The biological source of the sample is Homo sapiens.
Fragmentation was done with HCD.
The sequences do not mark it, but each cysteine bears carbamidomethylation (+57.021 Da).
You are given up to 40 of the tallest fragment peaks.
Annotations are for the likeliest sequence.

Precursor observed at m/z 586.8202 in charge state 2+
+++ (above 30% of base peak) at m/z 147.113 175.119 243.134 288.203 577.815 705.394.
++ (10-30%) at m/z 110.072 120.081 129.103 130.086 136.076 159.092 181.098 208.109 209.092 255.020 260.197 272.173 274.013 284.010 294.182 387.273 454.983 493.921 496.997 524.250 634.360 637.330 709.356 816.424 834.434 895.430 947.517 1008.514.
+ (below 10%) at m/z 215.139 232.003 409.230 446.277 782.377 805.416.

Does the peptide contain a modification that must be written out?
No.

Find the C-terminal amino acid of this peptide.
Lysine, i.e. K.

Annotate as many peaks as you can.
{"prec-H2O²⁺": 577.815, "y6": 705.394, "y1": 147.113, "internal-LE": 243.134, "y5": 634.360, "y7": 834.434, "y8": 947.517, "y1-H2O": 129.103, "b8-H2O": 895.430, "b2-NH3": 209.092, "imm(W)": 159.092, "y2": 260.197, "b2-H2O": 208.109, "y1-NH3": 130.086, "b7-H2O": 709.356, "b9-H2O": 1008.514, "y7-H2O": 816.424, "internal-LE-CO": 215.139, "y3": 446.277}

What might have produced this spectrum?
QPLEASTWLK, probability 99%